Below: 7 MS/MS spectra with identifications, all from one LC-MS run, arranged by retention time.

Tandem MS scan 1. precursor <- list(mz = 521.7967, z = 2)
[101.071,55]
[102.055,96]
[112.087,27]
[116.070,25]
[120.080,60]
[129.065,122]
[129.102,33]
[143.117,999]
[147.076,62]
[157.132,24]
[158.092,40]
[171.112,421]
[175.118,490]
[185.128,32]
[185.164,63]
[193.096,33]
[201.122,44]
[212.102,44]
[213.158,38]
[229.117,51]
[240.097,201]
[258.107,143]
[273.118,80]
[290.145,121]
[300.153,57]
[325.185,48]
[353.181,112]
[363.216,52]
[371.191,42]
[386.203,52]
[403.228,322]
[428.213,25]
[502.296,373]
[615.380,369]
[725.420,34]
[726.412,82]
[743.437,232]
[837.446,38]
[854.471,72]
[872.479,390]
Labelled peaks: a2 at 143.117 | y1 at 175.118 | b2 at 171.112 | y7 at 872.479 | y4 at 502.296 | y5 at 615.380 | y3 at 403.228 | y6 at 743.437 | int(EQ-18) at 240.097 | int(EQ) at 258.107 | y2 at 290.145 | int(EQL-18) at 353.181 | imm E at 102.055 | y6-17 at 726.412 | y2-17 at 273.118 | y7-18 at 854.471 | int(LV-28) at 185.164 | b3 at 300.153 | imm Q at 101.071 | y6-18^2+ at 363.216 | y3-17 at 386.203 | int(VE) at 229.117 | int(VE-28) at 201.122 | int(EQL) at 371.191 | y1-17 at 158.092 | int(LV) at 213.158 | y6-18 at 725.420 | imm R-17 at 112.087 | b4 at 428.213
Best match: AVEQLVLDR [high]
Theoretical neutral mass: 1041.5819 Da; Cleavages seen: 7 of 8; Stretches of unproven order: A1-V2

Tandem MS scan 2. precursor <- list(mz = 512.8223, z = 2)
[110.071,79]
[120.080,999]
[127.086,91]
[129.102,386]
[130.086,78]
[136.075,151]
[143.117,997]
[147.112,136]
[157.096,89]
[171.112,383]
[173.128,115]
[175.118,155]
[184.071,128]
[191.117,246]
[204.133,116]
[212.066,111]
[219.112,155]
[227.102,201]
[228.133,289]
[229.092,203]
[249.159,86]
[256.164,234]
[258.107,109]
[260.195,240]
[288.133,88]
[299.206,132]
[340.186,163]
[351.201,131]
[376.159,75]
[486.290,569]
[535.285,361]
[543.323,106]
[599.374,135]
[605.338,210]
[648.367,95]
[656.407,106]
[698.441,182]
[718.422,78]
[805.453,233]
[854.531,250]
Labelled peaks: a2 at 143.117 | y4 at 486.290 | y1-18 at 129.102 | b2 at 171.112 | b3 at 228.133 | y8 at 854.531 | y2 at 260.195 | int(VGV) at 256.164 | y6 at 698.441 | int(LPE) at 340.186 | y1 at 147.112 | y5 at 599.374 | y1-17 at 130.086
Best match: AVGVVLPELK [high]
Theoretical neutral mass: 1023.6328 Da; Cleavages seen: 7 of 9; Stretches of unproven order: A1-V2, P7-E8

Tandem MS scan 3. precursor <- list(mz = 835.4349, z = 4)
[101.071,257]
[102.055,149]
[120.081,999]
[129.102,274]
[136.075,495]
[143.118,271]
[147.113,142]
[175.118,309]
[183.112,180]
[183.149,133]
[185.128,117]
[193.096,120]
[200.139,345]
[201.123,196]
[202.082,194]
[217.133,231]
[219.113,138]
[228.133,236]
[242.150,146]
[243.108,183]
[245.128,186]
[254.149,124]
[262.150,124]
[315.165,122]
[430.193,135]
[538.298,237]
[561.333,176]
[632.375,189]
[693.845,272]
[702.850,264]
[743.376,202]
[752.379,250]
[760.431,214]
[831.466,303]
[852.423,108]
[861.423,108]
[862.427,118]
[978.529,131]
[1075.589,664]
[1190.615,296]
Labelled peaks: imm F at 120.081 | y10 at 1075.589 | imm Y at 136.075 | a2 at 200.139 | y1 at 175.118 | y8 at 831.466 | y11 at 1190.615 | b12-18^2+ at 693.845 | b12^2+ at 702.850 | a1 at 101.071 | b13^2+ at 752.379 | y10^2+ at 538.298 | b2 at 228.133 | y7 at 760.431 | b13-18^2+ at 743.376 | int(IS) at 201.123 | int(SN) at 202.082 | y6 at 632.375 | y2-17 at 245.128 | int(IS-18) at 183.112 | y5 at 561.333 | imm E at 102.055 | int(FA) at 219.113 | int(SNID) at 430.193 | y9 at 978.529 | y2 at 262.150 | int(ISN) at 315.165 | int(AI) at 185.128 | b15-18^2+ at 852.423 | b15^2+ at 861.423
Best match: QVAVFRPYADEQVFAISNIDPFAQASVLSR [fairly high]
Theoretical neutral mass: 3337.7095 Da; Cleavages seen: 13 of 29; Stretches of unproven order: Q1-V2, A3-Q12, F14-A15, I16-I19, S26-L28

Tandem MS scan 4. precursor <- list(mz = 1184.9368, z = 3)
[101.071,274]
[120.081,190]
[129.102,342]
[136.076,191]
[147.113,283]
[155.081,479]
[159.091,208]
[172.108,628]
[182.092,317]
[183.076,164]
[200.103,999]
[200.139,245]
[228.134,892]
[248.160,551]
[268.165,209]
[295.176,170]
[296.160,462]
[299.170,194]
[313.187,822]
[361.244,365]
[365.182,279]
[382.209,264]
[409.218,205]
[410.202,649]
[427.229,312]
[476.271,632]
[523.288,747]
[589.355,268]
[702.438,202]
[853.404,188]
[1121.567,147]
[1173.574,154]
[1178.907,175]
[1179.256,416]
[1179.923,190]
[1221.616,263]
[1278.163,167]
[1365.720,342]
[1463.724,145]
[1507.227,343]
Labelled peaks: b2 at 200.103 | int(LN) at 228.134 | b3 at 313.187 | b5-17 at 523.288 | b4-17 at 410.202 | y4 at 476.271 | a2 at 172.108 | y2 at 248.160 | b3-17 at 296.160 | precursor-17^3+ at 1179.256 | y3 at 361.244 | y26^2+ at 1507.227 | y1-18 at 129.102 | y12 at 1365.720 | b2-18 at 182.092 | b4 at 427.229 | y1 at 147.113 | a1 at 101.071 | y5 at 589.355 | y21^2+ at 1221.616 | int(LN-28) at 200.139 | imm W at 159.091 | b4-18 at 409.218 | y6 at 702.438 | int(ALN) at 299.170 | imm Y at 136.076 | imm F at 120.081 | b8-17 at 853.404 | y22^2+ at 1278.163 | b2-17 at 183.076 | y19^2+ at 1121.567 | y25^2+ at 1463.724
Best match: QALNLSNEQLAETFAEWNKGELNSYLIDITK [fairly high]
Theoretical neutral mass: 3551.7784 Da; Cleavages seen: 15 of 30; Stretches of unproven order: Q1-A2, N7-Q9, A11-E12, T13-K19, G20-Y25

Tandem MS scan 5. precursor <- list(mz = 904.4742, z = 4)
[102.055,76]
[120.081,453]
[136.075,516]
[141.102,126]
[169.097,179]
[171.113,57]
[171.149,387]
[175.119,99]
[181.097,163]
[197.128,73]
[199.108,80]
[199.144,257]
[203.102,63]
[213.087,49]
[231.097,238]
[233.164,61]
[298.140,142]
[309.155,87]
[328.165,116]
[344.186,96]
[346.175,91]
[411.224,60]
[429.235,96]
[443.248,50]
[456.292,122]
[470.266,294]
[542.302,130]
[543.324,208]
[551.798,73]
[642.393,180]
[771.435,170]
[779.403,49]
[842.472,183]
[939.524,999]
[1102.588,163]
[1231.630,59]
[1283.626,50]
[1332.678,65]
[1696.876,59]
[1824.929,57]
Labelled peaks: y9 at 939.524 | imm Y at 136.075 | imm F at 120.081 | a2 at 171.149 | y9^2+ at 470.266 | b2 at 199.144 | int(TE) at 231.097 | y5 at 543.324 | y8 at 842.472 | y6 at 642.393 | int(PA) at 169.097 | y7 at 771.435 | int(PT-18) at 181.097 | y10 at 1102.588 | int(PAE) at 298.140 | int(PA-28) at 141.102 | y4 at 456.292 | int(PTF-18) at 328.165 | y1 at 175.119 | b4 at 429.235 | int(PTF) at 346.175 | int(PT) at 199.108 | imm E at 102.055 | y10^2+ at 551.798 | y12 at 1332.678 | int(TE-28) at 203.102 | b4-18 at 411.224 | y11 at 1231.630 | b15 at 1696.876 | b16 at 1824.929 | int(VA) at 171.113 | int(VTEI) at 443.248 | int(TE-18) at 213.087
Best match: VVTEIFEEVAESHLIQPTFITEYPAEVSPLAR [fairly high]
Theoretical neutral mass: 3613.8556 Da; Cleavages seen: 14 of 31; Stretches of unproven order: T3-E4, I5-I15, P17-I20, P29-A31

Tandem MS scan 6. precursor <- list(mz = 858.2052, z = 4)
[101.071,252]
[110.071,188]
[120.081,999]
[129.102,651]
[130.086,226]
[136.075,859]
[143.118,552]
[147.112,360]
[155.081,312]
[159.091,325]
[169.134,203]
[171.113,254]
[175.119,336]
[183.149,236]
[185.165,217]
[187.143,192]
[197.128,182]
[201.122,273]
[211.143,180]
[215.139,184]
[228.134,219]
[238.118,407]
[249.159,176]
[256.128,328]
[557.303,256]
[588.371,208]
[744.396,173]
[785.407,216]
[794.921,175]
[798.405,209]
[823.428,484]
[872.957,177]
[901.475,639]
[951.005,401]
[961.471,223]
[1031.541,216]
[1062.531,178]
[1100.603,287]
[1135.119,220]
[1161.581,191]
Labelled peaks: imm F at 120.081 | imm Y at 136.075 | y1-18 at 129.102 | y19^2+ at 901.475 | a2 at 143.118 | y17^2+ at 823.428 | int(TPG-18) at 238.118 | y20^2+ at 951.005 | y1 at 147.112 | int(TPG) at 256.128 | imm W at 159.091 | int(PG) at 155.081 | y10 at 1100.603 | int(VT) at 201.122 | b2 at 171.113 | y1-17 at 130.086 | b9 at 961.471 | y24^2+ at 1135.119 | b3 at 228.134 | b8 at 798.405 | y6 at 588.371 | int(TI-28) at 187.143 | b11 at 1161.581 | imm H at 110.071 | int(TI) at 215.139 | int(TI-18) at 197.128 | y18^2+ at 872.957 | y16^2+ at 794.921 | y15^2+ at 744.396
Best match: AVGWAALEYVTPGTIVGVGTGSTAAHFIDALGSIK [fairly high]
Theoretical neutral mass: 3428.7980 Da; Cleavages seen: 14 of 34; Stretches of unproven order: A1-V2, W4-E8, V10-T11, P12-I15, G21-A25, H26-D29, A30-I34

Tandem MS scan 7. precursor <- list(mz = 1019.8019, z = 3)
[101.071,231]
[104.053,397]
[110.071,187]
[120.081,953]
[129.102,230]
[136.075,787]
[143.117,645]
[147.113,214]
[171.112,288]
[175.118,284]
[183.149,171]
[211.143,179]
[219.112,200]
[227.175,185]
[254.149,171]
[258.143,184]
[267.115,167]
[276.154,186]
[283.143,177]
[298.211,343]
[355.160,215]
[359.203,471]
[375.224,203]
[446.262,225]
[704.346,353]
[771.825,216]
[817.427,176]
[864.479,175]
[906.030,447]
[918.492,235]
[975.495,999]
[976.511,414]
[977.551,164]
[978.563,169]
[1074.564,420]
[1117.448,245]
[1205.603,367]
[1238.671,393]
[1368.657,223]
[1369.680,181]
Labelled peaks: y9 at 975.495 | imm F at 120.081 | imm Y at 136.075 | a2 at 143.117 | y10 at 1074.564 | imm M at 104.053 | y11 at 1205.603 | y6 at 704.346 | b2 at 171.112 | b10 at 1117.448 | imm Q at 101.071 | y1-18 at 129.102 | y4 at 446.262 | y12 at 1368.657 | b14^2+ at 771.825 | int(PEQ) at 355.160 | y1 at 147.113 | y3 at 375.224 | int(AF) at 219.112 | imm H at 110.071 | y2 at 276.154 | y2-18 at 258.143 | int(LP) at 211.143 | y7 at 817.427 | int(LP-28) at 183.149
Best match: GIMDGDYDHLPEQAFYMVGTIEEAVEK [high]
Theoretical neutral mass: 3056.3783 Da; Cleavages seen: 13 of 26; Stretches of unproven order: G1-I2, M3-L10, P11-A14, G19-T20

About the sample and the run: Protease: trypsin. Recorded with HCD fragmentation (instrument: Q Exactive HF).